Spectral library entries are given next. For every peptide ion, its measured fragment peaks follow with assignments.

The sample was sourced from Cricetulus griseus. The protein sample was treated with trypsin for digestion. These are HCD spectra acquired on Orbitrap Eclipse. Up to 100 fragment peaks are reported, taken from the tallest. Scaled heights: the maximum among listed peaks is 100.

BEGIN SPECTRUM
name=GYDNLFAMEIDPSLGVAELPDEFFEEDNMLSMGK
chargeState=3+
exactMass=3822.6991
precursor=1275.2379
ProductMz;Rel. Int.;Ion
335.17;13.5;y3
342.13;18.2;int PDE
355.20;4.1;int PSLG
357.18;3.1;int GVAE
422.21;33.4;y4
454.27;6.1;int PSLGV
461.20;6.2;
489.20;13.0;int MEID
490.21;3.8;
518.23;4.8;
525.31;5.9;int PSLGVA
530.22;3.4;
535.29;13.7;y5
546.22;9.2;b5-NH3
563.24;13.8;b5
569.29;6.8;
608.27;4.1;
636.27;5.3;int PDEFF
640.33;7.3;
654.34;14.0;
665.29;7.4;
666.32;6.4;y6
693.29;12.5;b6-NH3
707.31;4.3;
710.31;10.5;b6
712.35;3.7;
736.32;4.3;
753.37;3.1;
764.32;11.8;b7-NH3
767.44;9.4;
768.42;4.5;
769.37;12.0;
780.37;12.2;y7
781.36;13.4;b7
811.41;5.6;
812.40;4.7;
878.36;4.6;y8-NH3
882.46;14.5;
884.42;4.1;
894.37;7.3;b8-H2O
894.88;16.7;y15++
895.38;53.4;b8-NH3
895.87;7.2;
912.39;11.3;b8
914.41;5.2;
951.41;7.8;y16++
951.92;10.1;y16++ isotope
995.52;4.6;
1009.40;5.2;
1010.38;4.0;
1011.50;7.6;
1013.48;7.2;
1024.43;20.3;y9
1041.42;9.7;b9
1061.50;3.2;
1123.43;3.5;
1124.56;4.1;
1136.49;4.1;b10-H2O
1137.50;5.1;b10-NH3
1153.48;22.4;y10
1154.50;21.0;b10
1254.46;7.4;
1255.48;3.2;
1269.55;14.0;b11
1278.59;8.5;
1300.55;22.1;y11
1367.54;4.7;
1368.55;5.1;
1436.60;3.4;b13-NH3
1437.60;4.7;b13-NH3 isotope
1447.63;14.7;y12
1448.61;10.6;
1453.66;4.0;
1454.62;4.0;
1455.60;3.7;
1566.73;3.9;b14
1567.71;6.4;
1568.66;3.1;
1576.66;7.6;y13
1623.74;5.8;b15
1624.73;8.8;b15 isotope
1691.70;5.2;y14
1722.79;3.3;b16
1723.81;5.7;
1770.73;4.2;y15-H2O
1771.74;12.3;y15-NH3
1788.75;82.6;y15
1789.74;100.0;
1791.70;13.6;
1901.82;8.9;y16
1902.83;12.6;y16 isotope
1923.90;4.6;
2014.92;3.6;
2030.88;4.5;y17
2031.91;7.9;
2032.87;4.3;
2036.97;8.0;
2101.93;7.5;y18
2102.92;11.6;y18 isotope
2259.02;5.4;
END SPECTRUM
ID confidence: secure, 99%

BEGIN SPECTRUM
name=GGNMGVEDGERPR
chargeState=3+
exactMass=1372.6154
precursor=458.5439
ProductMz;Rel. Int.;Ion
145.06;3.3;
146.14;2.0;
147.11;4.9;
156.10;2.1;
157.10;4.1;
169.10;2.0;
169.13;2.2;
170.09;3.8;
172.07;2.0;
175.12;12.7;y1
183.11;15.5;
186.12;12.6;
187.07;4.5;
187.11;5.5;
200.14;2.3;
201.12;29.7;
201.14;2.5;
203.10;4.0;
208.65;2.8;
211.11;5.7;
215.14;2.5;
218.15;2.1;
226.12;1.8;
229.09;10.5;b3
229.12;5.5;
231.10;2.8;
240.13;3.2;
252.51;1.8;
255.66;2.2;
264.17;45.1;
272.07;2.0;
272.17;3.3;y2
273.17;15.4;
283.14;2.8;
284.13;3.3;
288.20;13.3;
291.67;2.9;
301.15;3.1;
307.67;17.8;y5++
326.63;2.0;
330.69;3.9;
331.20;8.1;
340.33;2.0;
351.73;1.9;
365.19;4.2;y6++
369.71;2.1;
372.22;3.1;
374.20;6.1;
382.88;6.9;
386.18;2.1;
391.15;2.9;
400.22;3.3;
409.18;2.9;
414.27;3.8;
415.90;7.3;
416.30;9.1;
423.74;6.9;
429.70;15.6;y7++
446.90;9.7;
449.74;1.9;
452.91;100.0;
479.24;13.3;y8++
481.25;10.5;
493.24;2.7;
507.75;64.2;y9++
507.85;2.4;
511.25;9.8;
545.34;10.1;
558.24;4.4;
564.81;4.4;
571.31;2.9;
573.27;20.3;y10++
573.81;46.2;
578.27;2.2;
578.77;2.6;
581.18;2.7;
582.33;2.2;
602.28;3.2;
610.32;6.3;
621.78;6.7;y11-NH3++
622.28;7.0;y11-NH3++ isotope
623.35;3.4;
630.30;4.4;y11++
637.33;2.5;
650.29;2.2;y12-NH3++
660.37;13.0;
712.34;3.5;y6-NH3
736.41;3.3;
737.41;5.9;
747.40;12.9;
812.38;10.9;
841.38;3.1;y7-NH3
846.47;5.1;
926.48;2.1;
961.10;2.0;
961.50;10.6;
1201.31;1.8;
1315.73;1.9;
END SPECTRUM
ID confidence: secure, 99%